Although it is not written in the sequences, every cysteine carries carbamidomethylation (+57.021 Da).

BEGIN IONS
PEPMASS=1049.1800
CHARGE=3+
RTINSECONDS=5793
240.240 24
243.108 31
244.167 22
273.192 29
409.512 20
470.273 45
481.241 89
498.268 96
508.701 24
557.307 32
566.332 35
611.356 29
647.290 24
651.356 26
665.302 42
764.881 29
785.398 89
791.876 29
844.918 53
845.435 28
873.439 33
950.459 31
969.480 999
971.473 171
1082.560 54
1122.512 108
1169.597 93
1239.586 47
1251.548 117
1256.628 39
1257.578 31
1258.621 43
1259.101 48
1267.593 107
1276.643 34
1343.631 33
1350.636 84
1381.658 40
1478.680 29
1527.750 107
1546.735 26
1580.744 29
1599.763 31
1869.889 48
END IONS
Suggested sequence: IAAQN(deam)LGPASGHGTPASSPSSSSLPSPMSPTPR, leaning; or IAAQNLGPASGHGTPASSPSSSSLPSPMSPTPR isolated at M+1, doubtful
Deamidation and a 13C precursor both add about 1 Da.
Source protein: Palladin (PALLD, Q8WX93); Location: 738-770; Protein's organism: Homo sapiens; Measured neutral mass: 3144.518 Da
Fragment ions (first sequence): y(4) = 470.27 | b(5)-H2O = 481.24 | y(5) = 557.31 | b(7)-H2O = 651.36 | y(7) = 785.40 | y(9) = 969.48 | y(10) = 1082.56 | y(11) = 1169.60 | y(12)-NH3 = 1239.59 | y(12) = 1256.63 | b(14)-H2O = 1258.62 | y(27)-NH3++ = 1259.10 | y(27)++ = 1267.59 | b(14) = 1276.64 | y(29)++ = 1381.66 | y(15) = 1527.75 | y(19) = 1869.89

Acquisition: The sample under study is from Homo sapiens. Experimental condition: material: saphenous vein tissue; clinical group: varicose vein; extract: 4 M guanidine hydrochloride extract. Note that fragmentation was by HCD.